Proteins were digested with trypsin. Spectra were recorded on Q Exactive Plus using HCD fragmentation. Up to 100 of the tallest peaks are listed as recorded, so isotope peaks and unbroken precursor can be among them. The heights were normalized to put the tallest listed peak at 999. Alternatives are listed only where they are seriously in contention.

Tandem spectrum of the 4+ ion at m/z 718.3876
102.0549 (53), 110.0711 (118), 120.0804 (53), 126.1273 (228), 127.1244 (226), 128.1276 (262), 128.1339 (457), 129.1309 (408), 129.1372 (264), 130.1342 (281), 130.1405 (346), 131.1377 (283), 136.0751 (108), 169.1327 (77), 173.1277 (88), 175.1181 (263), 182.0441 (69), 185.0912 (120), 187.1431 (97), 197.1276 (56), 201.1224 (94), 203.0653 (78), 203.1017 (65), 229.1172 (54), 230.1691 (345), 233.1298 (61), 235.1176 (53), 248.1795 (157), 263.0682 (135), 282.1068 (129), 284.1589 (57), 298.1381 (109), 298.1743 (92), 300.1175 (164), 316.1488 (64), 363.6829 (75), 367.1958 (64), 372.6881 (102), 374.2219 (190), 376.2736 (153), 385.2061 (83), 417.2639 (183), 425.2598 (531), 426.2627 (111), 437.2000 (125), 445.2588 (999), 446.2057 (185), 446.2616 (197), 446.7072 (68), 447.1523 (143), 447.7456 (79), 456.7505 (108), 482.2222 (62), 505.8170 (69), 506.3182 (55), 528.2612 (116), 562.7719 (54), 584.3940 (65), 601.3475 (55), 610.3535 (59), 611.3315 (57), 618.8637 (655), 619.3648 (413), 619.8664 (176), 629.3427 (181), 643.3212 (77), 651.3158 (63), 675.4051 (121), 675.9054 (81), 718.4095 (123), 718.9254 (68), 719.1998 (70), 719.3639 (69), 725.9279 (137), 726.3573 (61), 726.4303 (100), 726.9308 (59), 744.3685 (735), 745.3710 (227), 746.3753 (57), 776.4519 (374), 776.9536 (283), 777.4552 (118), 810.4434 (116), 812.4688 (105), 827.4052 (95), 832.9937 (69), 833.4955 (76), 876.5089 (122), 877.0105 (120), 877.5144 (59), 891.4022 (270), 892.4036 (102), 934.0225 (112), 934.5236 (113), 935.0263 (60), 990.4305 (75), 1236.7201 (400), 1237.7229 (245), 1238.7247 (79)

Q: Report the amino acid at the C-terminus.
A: Arginine, written R.

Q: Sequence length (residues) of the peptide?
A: Peptide length = 22 residues.

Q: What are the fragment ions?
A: y1 +R = 175.12, y3 +HL = 425.26, y6++ +LK[TMT6plex]D = 505.82, y8 +PE = 1236.72, y8++ = 618.86, y9++ +I = 675.41, y10++ +T = 725.93, y11++ +T = 776.45, y12++ +L = 832.99, y13++ +S = 876.51, y14++ +D = 934.02, b2 +[TMT6plex]-GS = 374.22, b3 +A = 445.26, b5 +PS = 629.34, b6 +D = 744.37, b7 +M[Oxidation] = 891.40, y8-NH3++ = 610.35, b5-H2O = 611.33, b6-H2O = 726.36, b7-CH4SO = 827.41, a3 = 417.26, a5 = 601.35, int(SL-CO) = 173.13, int(PS) = 185.09, int(SL) = 201.12, int(SD) = 203.07, int(TT) = 203.10, int(LD) = 229.12, int(DM[Oxidation]) = 263.07, int(PSD-H2O) = 282.11, int(LDS-H2O) = 298.14, int(PSD) = 300.12, int(LDS) = 316.15, int(PSDM[Oxidation]) = 447.15, int(PELK[TMT6plex]D) = 812.47, imm(E) = 102.05, imm(H) = 110.07, whole tag = 230.17, tag reporter = 126.13, tag reporter = 127.12, tag reporter = 128.13, tag reporter = 128.13, tag reporter = 129.13, tag reporter = 129.14, tag reporter = 130.13, tag reporter = 130.14, tag reporter = 131.14, y3 iso1 = 426.26, b3 iso1 = 446.26, y6++ iso1 = 506.32, y8++ iso1 = 619.36, y8++ iso2 = 619.87, y9++ iso1 = 675.91, y10++ iso1 = 726.43, y10++ iso2 = 726.93, b6 iso1 = 745.37, b6 iso2 = 746.38, y11++ iso1 = 776.95, y11++ iso2 = 777.46, y12++ iso1 = 833.50, y13++ iso1 = 877.01, y13++ iso2 = 877.51, b7 iso1 = 892.40, y14++ iso1 = 934.52, y14++ iso2 = 935.03, y8 iso1 = 1237.72, y8 iso2 = 1238.72

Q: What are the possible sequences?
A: [TMT6plex]-GSAPSDM[Oxidation]LDSLTTIPELK[TMT6plex]DHLR
Chance of being right: 99%